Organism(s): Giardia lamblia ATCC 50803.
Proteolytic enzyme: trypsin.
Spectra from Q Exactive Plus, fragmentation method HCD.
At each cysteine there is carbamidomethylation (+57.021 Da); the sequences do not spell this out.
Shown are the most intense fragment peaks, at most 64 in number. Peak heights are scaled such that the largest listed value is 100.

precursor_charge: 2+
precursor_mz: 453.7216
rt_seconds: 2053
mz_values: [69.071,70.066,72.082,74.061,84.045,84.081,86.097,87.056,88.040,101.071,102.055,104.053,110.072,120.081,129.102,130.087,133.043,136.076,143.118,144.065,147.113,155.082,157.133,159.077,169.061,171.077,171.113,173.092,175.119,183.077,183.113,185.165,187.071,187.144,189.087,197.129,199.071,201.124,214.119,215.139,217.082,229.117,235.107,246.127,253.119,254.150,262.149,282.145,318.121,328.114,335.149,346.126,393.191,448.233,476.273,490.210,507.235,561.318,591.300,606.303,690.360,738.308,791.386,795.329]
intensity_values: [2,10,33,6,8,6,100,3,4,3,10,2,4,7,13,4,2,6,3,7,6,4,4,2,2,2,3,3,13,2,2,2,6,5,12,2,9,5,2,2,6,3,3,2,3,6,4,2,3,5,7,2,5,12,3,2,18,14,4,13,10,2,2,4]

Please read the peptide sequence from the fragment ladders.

The precursor's neutral mass is 905.429 Da, given m/z 453.7216 and charge 2+.

y fragments, read from the C-terminus, starting with one water and one proton (19.018):
y1 175.119: +156.101 = R
y2 335.149: +160.030 = C(+57.02)
y3 448.233: +113.084 = L/I
y4 561.318: +113.085 = L/I
y5 690.360: +129.042 = E
Last y ion to MH+: 216.08 = a mass that would fit D + T, or E + S

b ladder, read from the N-terminal end, beginning with a proton (1.007):
b2 217.082: +216.075 = a mass that would fit D + T, or E + S
b3 346.126: +129.044 = E

The steps fix {216.075}ELLCR, where a mass stands for residues that they leave open. Mass does not tell L from I, so L stands for either.

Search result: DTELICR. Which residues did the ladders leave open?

- DT: calculated 216.075, observed 216.075
Peptide mass: 905.428 Da (calculated).

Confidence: very strong
Fragment assignments:
m/z 86.10: L/I immonium
m/z 561.32: y4+
m/z 175.12: y1+
m/z 189.09: a2+
m/z 448.23: y3+
m/z 690.36: y5+
m/z 102.06: E immonium
m/z 199.07: b2-H2O+
m/z 84.05: E-H2O immonium
m/z 335.15: y2+
m/z 217.08: b2+
m/z 74.06: T immonium
m/z 328.11: b3-H2O+
m/z 88.04: a1+
m/z 318.12: y2-NH3+
m/z 133.04: C(cam) immonium
m/z 346.13: b3+